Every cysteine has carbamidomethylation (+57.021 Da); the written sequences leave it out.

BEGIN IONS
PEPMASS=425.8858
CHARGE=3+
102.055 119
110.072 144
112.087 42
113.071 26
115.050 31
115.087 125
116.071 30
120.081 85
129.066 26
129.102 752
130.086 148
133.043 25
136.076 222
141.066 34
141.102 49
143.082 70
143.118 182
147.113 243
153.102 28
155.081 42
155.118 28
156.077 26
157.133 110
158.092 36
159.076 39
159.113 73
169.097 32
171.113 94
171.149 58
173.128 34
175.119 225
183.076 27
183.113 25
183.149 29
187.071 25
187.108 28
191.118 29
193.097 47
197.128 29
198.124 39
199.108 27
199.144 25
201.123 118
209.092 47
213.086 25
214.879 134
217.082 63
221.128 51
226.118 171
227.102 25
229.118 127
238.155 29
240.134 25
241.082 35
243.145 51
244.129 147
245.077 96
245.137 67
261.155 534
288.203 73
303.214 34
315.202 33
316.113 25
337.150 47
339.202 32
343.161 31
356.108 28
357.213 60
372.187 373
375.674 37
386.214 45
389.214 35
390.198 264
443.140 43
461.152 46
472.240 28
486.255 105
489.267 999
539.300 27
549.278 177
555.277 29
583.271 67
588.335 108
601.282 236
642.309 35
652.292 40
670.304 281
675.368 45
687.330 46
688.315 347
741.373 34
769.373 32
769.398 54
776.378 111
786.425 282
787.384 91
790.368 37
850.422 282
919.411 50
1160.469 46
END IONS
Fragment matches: {"y1 +K": 147.113, "y2 +N": 261.155, "y3 +E": 390.198, "y4 +V": 489.267, "y4++": 245.137, "y5 +V": 588.335, "y6 +S": 675.368, "b3 +KVE": 357.213, "b4 +E": 486.255, "b5 +D": 601.282, "b6 +S": 688.315, "b7 +V": 787.384, "y1-H2O": 129.102, "y1-NH3": 130.086, "y2-H2O": 243.145, "y2-NH3": 244.129, "y3-H2O": 372.187, "y4-NH3": 472.240, "b3-H2O": 339.202, "b5-H2O": 583.271, "b6-H2O": 670.304, "b7-H2O": 769.373, "int. SV-CO": 159.113, "int. SV-H2O": 169.097, "int. VV-CO": 171.149, "int. SV": 187.108, "int. VV": 199.144, "int. VE-CO": 201.123, "int. ED-CO": 217.082, "int. VE": 229.118, "int. ED": 245.077, "int. VEN": 343.161, "int. EEDS": 461.152, "immonium E": 102.055}
Shortlist:
1) KVEEDSVVENK, probability 0.99
Formula: C53H90N14O22
Calculated mass: 1274.6354 Da
Error: +0.1 ppm
Intensity explained: 58%
Backbone bonds with an ion: 8 of 10
Precursor neutral mass: 1274.636 Da

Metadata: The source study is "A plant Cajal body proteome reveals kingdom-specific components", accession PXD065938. Source organism: Nicotiana benthamiana. Conditions of this sample: material: leaf; extract: streptavidin-enriched biotinylated proteins; treatment: biotin labelling; method: Q Exactive HF, top7; pooled peak list. The digest was prepared with trypsin. Processing: isotope clusters collapsed and converted to charge 1; other peaks left as measured.